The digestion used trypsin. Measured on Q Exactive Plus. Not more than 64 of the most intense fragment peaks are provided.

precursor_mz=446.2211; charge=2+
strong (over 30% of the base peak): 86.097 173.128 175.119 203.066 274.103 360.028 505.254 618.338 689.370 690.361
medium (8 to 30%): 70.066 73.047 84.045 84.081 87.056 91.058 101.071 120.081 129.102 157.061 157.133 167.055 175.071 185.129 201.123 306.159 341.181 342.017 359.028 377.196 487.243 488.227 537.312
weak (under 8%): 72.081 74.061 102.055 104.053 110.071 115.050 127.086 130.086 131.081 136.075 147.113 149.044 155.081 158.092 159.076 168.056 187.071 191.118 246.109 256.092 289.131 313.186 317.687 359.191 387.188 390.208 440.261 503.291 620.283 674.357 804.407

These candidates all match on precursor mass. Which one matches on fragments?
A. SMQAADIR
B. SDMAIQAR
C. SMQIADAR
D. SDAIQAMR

Chosen: D (SDAIQAMR). Matched fragment ions of the b and y series: 2 for A, 4 for B, 2 for C and 10 for D.

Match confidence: 99%
Marked peaks: 84.045 is imm Q-NH3 | 86.097 is imm L/I | 101.071 is imm Q | 104.053 is imm M | 157.133 is internal AI-CO | 158.092 is y1-NH3 | 159.076 is internal DA-CO | 175.071 is a2 | 175.119 is y1 | 185.129 is internal AI | 187.071 is internal DA | 203.066 is b2 | 246.109 is a3 | 256.092 is b3-H2O | 274.103 is b3 | 289.131 is y2-NH3 | 306.159 is y2 | 313.186 is internal AIQ | 359.191 is a4 | 377.196 is y3 | 387.188 is b4 | 487.243 is y4-H2O | 488.227 is y4-NH3 | 505.254 is y4 | 618.338 is y5 | 689.370 is y6 | 804.407 is y7